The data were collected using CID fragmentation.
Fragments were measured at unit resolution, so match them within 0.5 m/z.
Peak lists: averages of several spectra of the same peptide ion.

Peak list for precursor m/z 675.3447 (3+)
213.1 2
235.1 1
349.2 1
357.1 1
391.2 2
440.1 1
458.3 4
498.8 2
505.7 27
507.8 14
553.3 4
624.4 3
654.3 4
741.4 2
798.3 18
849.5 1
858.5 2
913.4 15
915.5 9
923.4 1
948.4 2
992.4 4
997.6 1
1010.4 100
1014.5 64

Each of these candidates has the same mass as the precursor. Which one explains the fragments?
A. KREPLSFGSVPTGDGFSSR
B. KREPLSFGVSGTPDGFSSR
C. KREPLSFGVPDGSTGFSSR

Result: C, KREPLSFGVPDGSTGFSSR.

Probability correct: 0.99
Explained peaks: 349.2 [y(3)], 553.3 [y(5)], 654.3 [y(6)], 741.4 [y(7)], 798.3 [y(8)], 913.4 [y(9)], 1010.4 [y(10)], 505.7 [y(10)++], 624.4 [b(5)], 858.5 [b(7)], 915.5 [b(8)], 458.3 [b(8)++], 1014.5 [b(9)], 507.8 [b(9)++], 992.4 [y(10)-H2O], 498.8 [b(9)-H2O++]